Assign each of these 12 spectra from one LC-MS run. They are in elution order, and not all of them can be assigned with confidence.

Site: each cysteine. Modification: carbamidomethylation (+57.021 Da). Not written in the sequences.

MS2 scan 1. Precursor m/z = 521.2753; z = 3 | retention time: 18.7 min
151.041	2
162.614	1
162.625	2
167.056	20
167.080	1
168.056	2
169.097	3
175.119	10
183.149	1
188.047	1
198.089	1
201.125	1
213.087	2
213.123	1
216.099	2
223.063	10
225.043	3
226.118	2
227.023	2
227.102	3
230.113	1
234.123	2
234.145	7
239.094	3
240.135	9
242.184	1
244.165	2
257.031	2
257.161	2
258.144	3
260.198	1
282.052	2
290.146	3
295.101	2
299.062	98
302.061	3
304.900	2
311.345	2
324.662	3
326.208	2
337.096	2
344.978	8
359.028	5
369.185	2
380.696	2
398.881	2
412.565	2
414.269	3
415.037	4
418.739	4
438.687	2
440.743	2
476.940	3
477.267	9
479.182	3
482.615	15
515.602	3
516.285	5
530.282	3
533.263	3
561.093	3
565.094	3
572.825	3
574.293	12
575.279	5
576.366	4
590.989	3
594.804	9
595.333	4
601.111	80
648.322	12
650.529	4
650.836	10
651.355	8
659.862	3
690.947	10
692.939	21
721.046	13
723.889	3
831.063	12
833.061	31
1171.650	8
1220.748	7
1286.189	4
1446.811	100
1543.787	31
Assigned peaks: no ion series assigned
Putative peptide: none found

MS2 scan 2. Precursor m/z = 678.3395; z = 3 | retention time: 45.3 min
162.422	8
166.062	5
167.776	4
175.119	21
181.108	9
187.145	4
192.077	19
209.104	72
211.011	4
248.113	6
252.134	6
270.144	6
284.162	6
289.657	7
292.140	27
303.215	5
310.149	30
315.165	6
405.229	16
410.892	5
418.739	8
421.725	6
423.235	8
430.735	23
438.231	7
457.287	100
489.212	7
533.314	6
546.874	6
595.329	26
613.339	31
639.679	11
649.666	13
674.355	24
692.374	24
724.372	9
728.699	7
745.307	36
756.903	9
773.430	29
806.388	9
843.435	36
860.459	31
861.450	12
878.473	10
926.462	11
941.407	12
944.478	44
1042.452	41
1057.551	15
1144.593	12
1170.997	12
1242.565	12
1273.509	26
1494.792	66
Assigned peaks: y1 at 175.119, y2 at 303.215, y4 at 457.287, y8 at 941.407, y9 at 1042.452, y11 at 1242.565, b2 at 209.104, b3 at 310.149, b4 at 423.235, b7 at 692.374, b9 at 878.473, y6-H3PO4 at 613.339, y8-H3PO4 at 843.435, y9-H3PO4 at 944.478, y10-H3PO4 at 1057.551, y11-H3PO4 at 1144.593, y15-H3PO4++ at 756.903, b3-H2O at 292.140, b4-H2O at 405.229, b7-H2O at 674.355, b8-H2O at 773.430, b9-H2O at 860.459, b9-H2O++ at 430.735, a2 at 181.108, internal-PAT-H2O at 252.134, internal-PAT at 270.144
Putative peptide: AHTLPATVSLTTESS[+79.9663]PGKR [fairly high, 85%] or AHTLPATVSLTTES[+79.9663]SPGKR [very low, 15%]
Localization is not certain.

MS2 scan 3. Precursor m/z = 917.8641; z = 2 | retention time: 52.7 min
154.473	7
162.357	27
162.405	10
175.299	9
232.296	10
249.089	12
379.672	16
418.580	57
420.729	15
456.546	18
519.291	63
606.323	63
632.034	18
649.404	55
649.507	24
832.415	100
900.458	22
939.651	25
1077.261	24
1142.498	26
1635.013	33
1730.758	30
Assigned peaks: y4 at 519.291, y5 at 606.323, y7 at 832.415, b2 at 249.089
Putative peptide: TM[+15.9949]SNEQES[+79.9663]PESPFQK [medium, 80%] or TM[+15.9949]S[+79.9663]NEQESPESPFQK [very low, 5%]
Localization is not certain.

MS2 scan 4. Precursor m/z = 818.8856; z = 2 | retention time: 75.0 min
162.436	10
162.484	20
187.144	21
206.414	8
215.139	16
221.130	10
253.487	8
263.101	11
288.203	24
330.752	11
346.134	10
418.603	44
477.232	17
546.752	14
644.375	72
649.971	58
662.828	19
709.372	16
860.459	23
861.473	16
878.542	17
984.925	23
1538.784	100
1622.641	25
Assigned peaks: y6 at 644.375, b2 at 215.139, b4 at 477.232, y8-H3PO4 at 860.459, y12-H3PO4++ at 662.828, a2 at 187.144
Putative peptide: LTFDTTFS[+79.9663]PNTGKK [fairly high, 90%]

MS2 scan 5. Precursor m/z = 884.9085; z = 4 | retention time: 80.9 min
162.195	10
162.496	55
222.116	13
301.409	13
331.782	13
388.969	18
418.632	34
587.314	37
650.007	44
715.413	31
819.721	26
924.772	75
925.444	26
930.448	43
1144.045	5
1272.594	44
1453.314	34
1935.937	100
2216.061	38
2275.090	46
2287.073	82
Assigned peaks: no ion series assigned
Putative peptide: unknown

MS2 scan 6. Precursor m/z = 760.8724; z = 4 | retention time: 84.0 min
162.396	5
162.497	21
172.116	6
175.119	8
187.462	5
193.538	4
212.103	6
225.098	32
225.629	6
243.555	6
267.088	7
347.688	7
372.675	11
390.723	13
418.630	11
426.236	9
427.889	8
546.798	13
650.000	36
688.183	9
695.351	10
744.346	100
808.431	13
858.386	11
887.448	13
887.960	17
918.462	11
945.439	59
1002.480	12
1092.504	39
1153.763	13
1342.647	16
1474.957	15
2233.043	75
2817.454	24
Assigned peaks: y1 at 175.119, y6 at 744.346, y6++ at 372.675, y7 at 858.386, y8 at 945.439, y9 at 1092.504, y11 at 1342.647, y15++ at 887.448, y17++ at 1002.480, y20 at 2233.043, b2 at 225.098, b6 at 695.351, b7 at 808.431, b17++ at 918.462, internal-NP at 212.103
Putative peptide: SHDNKLLASADDFGKVHLFSNPCSQPR [fairly high, 90%]

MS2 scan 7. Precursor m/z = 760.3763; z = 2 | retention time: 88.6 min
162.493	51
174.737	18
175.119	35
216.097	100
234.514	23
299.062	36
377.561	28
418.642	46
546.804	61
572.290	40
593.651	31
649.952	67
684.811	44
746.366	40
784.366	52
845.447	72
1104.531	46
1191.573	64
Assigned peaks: y1 at 175.119, y6 at 746.366, y7 at 845.447, y9 at 1104.531, y10 at 1191.573, b2 at 216.097
Putative peptide: SQLSCVVVDDIER [fairly high, 90%]

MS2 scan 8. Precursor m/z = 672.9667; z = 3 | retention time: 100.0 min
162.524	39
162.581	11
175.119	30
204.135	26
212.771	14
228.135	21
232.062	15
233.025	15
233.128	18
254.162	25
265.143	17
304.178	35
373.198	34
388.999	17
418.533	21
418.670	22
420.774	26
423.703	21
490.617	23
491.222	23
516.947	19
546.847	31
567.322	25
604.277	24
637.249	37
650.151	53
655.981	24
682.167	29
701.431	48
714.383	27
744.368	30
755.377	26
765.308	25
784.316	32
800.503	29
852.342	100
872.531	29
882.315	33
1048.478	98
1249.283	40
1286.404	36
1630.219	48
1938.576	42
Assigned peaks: y2 at 204.135, y6 at 714.383, y9 at 1048.478, b2 at 304.178, b3-H3PO4 at 373.198, b5-H2O at 637.249, b6-H2O at 765.308, b7-H2O at 852.342
Putative peptide: RFS[+79.9663]PSQSVSCSFSYLGK [fairly high, 85%]

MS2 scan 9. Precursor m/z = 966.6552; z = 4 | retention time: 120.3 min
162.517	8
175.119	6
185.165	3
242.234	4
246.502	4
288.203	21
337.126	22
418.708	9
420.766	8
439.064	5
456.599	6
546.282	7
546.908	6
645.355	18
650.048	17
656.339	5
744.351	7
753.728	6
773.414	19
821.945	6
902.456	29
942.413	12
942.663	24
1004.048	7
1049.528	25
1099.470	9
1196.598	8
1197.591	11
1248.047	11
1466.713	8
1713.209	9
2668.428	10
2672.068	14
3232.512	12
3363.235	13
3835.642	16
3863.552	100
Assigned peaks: y1 at 175.119, y2 at 288.203, y4 at 546.282, y5 at 645.355, y6 at 773.414, y7 at 902.456, y8 at 1049.528, y9 at 1196.598, y9 13C at 1197.591
Putative peptide: S[+79.9663]AKDSDDDEEVVHVDRDHFM[+15.9949]DEFFEQVEEIR [low, 45%] or SAKDS[+79.9663]DDDEEVVHVDRDHFM[+15.9949]DEFFEQVEEIR [low, 45%]
Localization is not certain.

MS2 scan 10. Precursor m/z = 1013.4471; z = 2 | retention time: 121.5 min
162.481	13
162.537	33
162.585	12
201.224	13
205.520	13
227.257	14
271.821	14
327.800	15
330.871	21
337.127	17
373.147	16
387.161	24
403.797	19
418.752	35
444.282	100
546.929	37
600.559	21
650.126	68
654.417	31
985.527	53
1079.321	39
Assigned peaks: y4 at 444.282, y6 at 654.417, y9 at 985.527
Putative peptide: SSSFGSSS[+79.9663]SFPM[+15.9949]SPIPSIK [very low, 10%] or SSSFGSSSS[+79.9663]FPM[+15.9949]SPIPSIK [very low, 10%] or SSSFGSS[+79.9663]SSFPM[+15.9949]SPIPSIK [very low, 10%] or SSSFGS[+79.9663]SSSFPM[+15.9949]SPIPSIK [very low, 10%]
Localization is not certain.

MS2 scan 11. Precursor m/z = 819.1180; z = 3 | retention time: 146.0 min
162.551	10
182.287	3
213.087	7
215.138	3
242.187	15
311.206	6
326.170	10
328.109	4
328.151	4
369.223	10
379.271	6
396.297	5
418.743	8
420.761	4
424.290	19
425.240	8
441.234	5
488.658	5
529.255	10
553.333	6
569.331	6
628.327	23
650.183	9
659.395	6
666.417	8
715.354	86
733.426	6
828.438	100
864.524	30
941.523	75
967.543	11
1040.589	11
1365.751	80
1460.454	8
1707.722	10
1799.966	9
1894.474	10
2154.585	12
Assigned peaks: y3 at 369.223, y4 at 529.255, y5 at 628.327, y6 at 715.354, y7 at 828.438, y8 at 941.523, y9 at 1040.589, y12 at 1365.751, y17++ at 967.543, b2 at 242.187, b3-H3PO4 at 311.206, b4-H3PO4 at 424.290, b8-H3PO4 at 864.524, b12-H3PO4++ at 659.395, internal-PD at 213.087, internal-PDL at 326.170, internal-PTE at 328.151, internal-PDLV at 425.240, internal-LPTE at 441.234, internal-PTELK at 569.331
Putative peptide: KLS[+79.9663]LPTELKPDLVLLSVCPPR [high, 98%]

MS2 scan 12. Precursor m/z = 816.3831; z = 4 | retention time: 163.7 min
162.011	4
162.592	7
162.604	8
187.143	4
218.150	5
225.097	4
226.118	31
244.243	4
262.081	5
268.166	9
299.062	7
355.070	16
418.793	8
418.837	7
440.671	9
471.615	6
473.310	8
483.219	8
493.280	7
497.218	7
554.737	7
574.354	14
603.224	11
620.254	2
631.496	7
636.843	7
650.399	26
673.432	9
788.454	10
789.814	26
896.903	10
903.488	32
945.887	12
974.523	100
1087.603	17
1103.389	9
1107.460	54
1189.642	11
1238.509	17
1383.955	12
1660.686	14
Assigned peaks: y2 at 218.150, y5 at 473.310, y6 at 574.354, y7 at 673.432, y8 at 788.454, y9 at 903.488, y10 at 974.523, y11 at 1087.603, b2 at 225.097, b11++ at 603.224, b14++ at 789.814, b17++ at 945.887, b9-H3PO4++ at 440.671, b10-H3PO4++ at 497.218, b11-H3PO4 at 1107.460, b12-H3PO4 at 1238.509, b17-H3PO4++ at 896.903, internal-PQ at 226.118
Putative peptide: HSHMS[+79.9663]SSGSINMLESPQLATLADDVTAALAK [very low, 20%] or HSHMSS[+79.9663]SGSINMLESPQLATLADDVTAALAK [very low, 20%] or HSHMSSS[+79.9663]GSINMLESPQLATLADDVTAALAK [very low, 20%] or HSHMSSSGS[+79.9663]INMLESPQLATLADDVTAALAK [very low, 20%]
Localization is not certain.

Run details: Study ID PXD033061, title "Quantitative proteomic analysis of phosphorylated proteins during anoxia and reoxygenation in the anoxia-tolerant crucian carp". Sample: Carassius carassius. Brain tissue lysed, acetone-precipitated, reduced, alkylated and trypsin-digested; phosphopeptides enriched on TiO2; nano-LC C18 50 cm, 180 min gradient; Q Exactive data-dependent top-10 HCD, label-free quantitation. The enzyme used for digestion was trypsin. Data acquired on Q Exactive.